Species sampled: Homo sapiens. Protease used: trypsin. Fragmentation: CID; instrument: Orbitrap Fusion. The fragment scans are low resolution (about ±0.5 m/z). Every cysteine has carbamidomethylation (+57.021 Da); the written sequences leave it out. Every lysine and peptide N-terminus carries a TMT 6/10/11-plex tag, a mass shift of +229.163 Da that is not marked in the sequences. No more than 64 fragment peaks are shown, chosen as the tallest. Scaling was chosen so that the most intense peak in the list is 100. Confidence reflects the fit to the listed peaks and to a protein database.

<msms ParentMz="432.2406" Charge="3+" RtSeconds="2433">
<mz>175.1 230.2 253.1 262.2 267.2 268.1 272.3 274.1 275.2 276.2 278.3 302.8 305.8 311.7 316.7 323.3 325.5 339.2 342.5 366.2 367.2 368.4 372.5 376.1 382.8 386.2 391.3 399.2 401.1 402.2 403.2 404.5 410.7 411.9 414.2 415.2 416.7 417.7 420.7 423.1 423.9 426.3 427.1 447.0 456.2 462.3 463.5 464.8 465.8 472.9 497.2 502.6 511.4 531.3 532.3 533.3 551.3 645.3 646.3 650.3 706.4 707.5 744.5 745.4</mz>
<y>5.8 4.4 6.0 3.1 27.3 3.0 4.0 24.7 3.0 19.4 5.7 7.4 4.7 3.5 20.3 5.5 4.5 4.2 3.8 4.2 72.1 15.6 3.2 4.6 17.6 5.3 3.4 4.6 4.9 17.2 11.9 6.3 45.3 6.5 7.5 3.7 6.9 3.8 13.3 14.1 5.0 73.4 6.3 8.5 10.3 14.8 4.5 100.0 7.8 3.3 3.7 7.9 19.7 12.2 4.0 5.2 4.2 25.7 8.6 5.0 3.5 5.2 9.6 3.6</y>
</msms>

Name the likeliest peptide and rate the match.
HPSVNQEVR (prob. 0.99)

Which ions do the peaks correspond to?
175.1: y1
274.1: y2
403.2: y3
531.3: y4
645.3: y5
323.3: y5 2+
744.5: y6
464.8: y8 2+
367.2: b1
551.3: b3
276.2: b3 2+
650.3: b4
382.8: b5 2+
447.0: b6 2+
511.4: b7 2+
386.2: y3-NH3
533.3: b3-H2O
316.7: b4-H2O 2+
339.2: a1
456.2: y8-NH3 2+ or y8-H2O 2+
426.3: precursor-H2O 3+
532.3: y4 13C
646.3: y5 13C
745.4: y6 13C

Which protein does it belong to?
Metal transporter CNNM3 (CNNM3, Q8NE01), residues 527 to 535.

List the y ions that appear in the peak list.
y1, y2, y3, y4, y5, y6 and y8.

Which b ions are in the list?
b1, b3, b4, b5, b6 and b7.